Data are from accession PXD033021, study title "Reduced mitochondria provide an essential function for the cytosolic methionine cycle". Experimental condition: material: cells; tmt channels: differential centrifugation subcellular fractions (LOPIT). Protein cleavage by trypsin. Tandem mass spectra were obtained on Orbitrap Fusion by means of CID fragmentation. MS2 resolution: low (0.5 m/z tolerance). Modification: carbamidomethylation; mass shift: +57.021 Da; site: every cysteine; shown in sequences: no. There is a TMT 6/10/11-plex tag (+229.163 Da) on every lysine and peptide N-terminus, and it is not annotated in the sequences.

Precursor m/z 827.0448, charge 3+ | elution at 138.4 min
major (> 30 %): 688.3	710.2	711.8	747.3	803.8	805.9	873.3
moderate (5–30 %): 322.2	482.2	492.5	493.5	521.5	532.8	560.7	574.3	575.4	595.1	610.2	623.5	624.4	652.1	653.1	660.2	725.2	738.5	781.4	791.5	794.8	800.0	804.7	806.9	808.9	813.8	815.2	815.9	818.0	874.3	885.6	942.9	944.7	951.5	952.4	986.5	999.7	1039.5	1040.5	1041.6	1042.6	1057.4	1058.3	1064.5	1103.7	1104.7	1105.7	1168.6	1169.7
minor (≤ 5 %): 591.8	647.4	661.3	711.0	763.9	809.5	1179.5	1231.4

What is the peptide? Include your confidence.
1. SDEVMCIDNEALYDICFR (confidence 99%)

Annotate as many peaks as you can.
322.2 = y2, 482.2 = y3, 595.1 = y4, 647.4 = b9^2, 660.2 = b4, 661.3 = b4 isotope, 710.2 = y5, 711.0 = y5 isotope, 711.8 = b10^2, 747.3 = b11^2, 791.5 = b5, 794.8 = b12-18^2, 803.8 = b12^2, 873.3 = y6, 874.3 = y6 isotope, 885.6 = b13^2, 942.9 = b14^2, 986.5 = y7, 999.7 = b15^2, 1039.5 = y8-18, 1040.5 = y8-17, 1041.6 = y8-17 isotope, 1057.4 = y8, 1058.3 = y8 isotope, 1064.5 = b7, 1179.5 = b8

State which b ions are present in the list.
b4, b5, b7, b8, b9, b10, b11, b12, b13, b14 and b15.

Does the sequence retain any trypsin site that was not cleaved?
No.